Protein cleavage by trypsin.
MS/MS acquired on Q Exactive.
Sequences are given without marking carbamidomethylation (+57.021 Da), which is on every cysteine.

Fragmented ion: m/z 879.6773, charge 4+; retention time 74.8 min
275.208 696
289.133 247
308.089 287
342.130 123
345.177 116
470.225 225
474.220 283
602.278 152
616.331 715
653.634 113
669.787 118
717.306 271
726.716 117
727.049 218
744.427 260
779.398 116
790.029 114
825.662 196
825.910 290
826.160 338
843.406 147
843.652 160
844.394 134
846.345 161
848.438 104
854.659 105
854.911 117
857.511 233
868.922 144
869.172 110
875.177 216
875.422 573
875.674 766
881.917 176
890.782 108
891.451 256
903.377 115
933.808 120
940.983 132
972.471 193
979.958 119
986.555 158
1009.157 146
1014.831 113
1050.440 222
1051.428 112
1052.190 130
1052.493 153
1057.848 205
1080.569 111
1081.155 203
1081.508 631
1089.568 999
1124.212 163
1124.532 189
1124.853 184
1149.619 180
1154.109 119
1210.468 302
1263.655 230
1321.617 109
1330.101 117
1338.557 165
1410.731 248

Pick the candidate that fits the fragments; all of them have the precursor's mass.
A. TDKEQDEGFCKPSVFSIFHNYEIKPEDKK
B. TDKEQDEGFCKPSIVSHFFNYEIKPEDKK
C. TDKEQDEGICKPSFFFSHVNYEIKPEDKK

Answer: B (TDKEQDEGFCKPSIVSHFFNYEIKPEDKK). Matched b and y ion counts: 25 for A, 31 for B and 20 for C.

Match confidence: 99%
Assignments:
275.208  y2
289.133  internal-CK
342.130  internal-PED
345.177  b3
470.225  internal-KPED
474.220  b4
602.278  b5
616.331  y5
653.634  b17+++
669.787  b11++
717.306  b6
726.716  y18+++
727.049  y18+++ iso1
744.427  y6
779.398  y12++
825.662  y27++++
825.910  y27++++ iso1
826.160  y27++++ iso2
846.345  b7
857.511  y7
875.177  prec-H2O++++
875.422  prec-NH3++++
875.674  prec-NH3++++ iso1
890.782  y22+++
891.451  y14++
903.377  b8
933.808  y23+++
940.983  y15++
979.958  b17++
986.555  y8
1014.831  y25+++
1050.440  b9
1057.848  y26+++
1080.569  y18-H2O++
1081.155  b27+++
1089.568  y18++
1149.619  y9
1210.468  b10
1263.655  y10
1330.101  b22++
1338.557  b11
1410.731  y11